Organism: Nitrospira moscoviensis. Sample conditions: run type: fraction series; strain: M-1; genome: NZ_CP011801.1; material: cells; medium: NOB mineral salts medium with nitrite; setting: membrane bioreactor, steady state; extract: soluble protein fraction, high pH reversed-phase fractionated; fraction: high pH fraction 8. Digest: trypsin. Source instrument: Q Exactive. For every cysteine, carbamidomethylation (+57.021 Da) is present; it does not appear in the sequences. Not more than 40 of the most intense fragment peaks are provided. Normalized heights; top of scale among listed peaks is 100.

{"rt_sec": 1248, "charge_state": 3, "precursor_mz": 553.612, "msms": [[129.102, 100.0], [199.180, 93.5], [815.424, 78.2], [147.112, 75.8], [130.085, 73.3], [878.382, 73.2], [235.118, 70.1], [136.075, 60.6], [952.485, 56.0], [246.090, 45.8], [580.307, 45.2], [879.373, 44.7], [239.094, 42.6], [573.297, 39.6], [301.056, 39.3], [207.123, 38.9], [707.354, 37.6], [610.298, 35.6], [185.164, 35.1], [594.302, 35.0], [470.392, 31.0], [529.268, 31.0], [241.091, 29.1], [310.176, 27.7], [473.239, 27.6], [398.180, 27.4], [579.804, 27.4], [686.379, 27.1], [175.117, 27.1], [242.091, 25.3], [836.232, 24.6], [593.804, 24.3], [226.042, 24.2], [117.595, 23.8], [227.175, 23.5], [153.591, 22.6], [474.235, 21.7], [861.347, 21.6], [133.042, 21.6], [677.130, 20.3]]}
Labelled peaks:
- 147.112: y1
- 310.176: y2
- 473.239: y3
- 610.298: y4
- 707.354: y5
- 474.235: b4
- 573.297: b5
- 686.379: b6
- 815.424: b7
- 952.485: b8
- 593.804: b10++
- 129.102: y1-H2O
- 130.085: y1-NH3
- 398.180: internal PHY
- 136.075: immonium Y
- 594.302: b10++ isotope
First choice: SRETVIEHPHYYK [0.99]
Calculated monoisotopic mass: 1657.8213 Da
Bond coverage: 9 of 12
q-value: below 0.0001
Organism: Nitrospira moscoviensis
Order not fixed by the main ion series: S1-T4